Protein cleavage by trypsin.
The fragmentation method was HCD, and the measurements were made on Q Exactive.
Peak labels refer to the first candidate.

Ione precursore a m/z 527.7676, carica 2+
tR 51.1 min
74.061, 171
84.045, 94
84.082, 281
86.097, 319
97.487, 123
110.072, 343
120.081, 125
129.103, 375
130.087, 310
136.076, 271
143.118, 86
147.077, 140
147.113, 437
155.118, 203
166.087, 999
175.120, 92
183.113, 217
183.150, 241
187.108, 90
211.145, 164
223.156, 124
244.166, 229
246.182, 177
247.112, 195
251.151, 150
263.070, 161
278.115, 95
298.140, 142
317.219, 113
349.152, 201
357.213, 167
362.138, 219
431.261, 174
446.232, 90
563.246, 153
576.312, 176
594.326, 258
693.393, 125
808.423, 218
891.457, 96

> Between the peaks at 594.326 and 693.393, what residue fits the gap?
The interval measures 99.067 and matches valine (V), residue mass 99.068.

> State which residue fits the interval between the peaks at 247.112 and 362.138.
The gap equals 115.026 and corresponds to aspartate (D), which has a residue mass of 115.027.

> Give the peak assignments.
84.082 = imm. K-NH3, 129.103 = y(1)-H2O, 130.087 = y(1)-NH3, 136.076 = imm. Y, 147.113 = y(1), 183.113 = b(2)-CH4SO, 246.182 = y(2), 247.112 = b(2), 298.140 = b(3)-CH4SO, 317.219 = y(3), 349.152 = int(YNA), 362.138 = b(3), 431.261 = y(4), 594.326 = y(5), 693.393 = y(6), 808.423 = y(7), 891.457 = y(8)-CH4SO

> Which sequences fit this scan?
1. VM(ox)DVYNAVK [very strong]

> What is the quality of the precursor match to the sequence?
That is an error of +3.9 ppm, since the calculated m/z is 527.7655.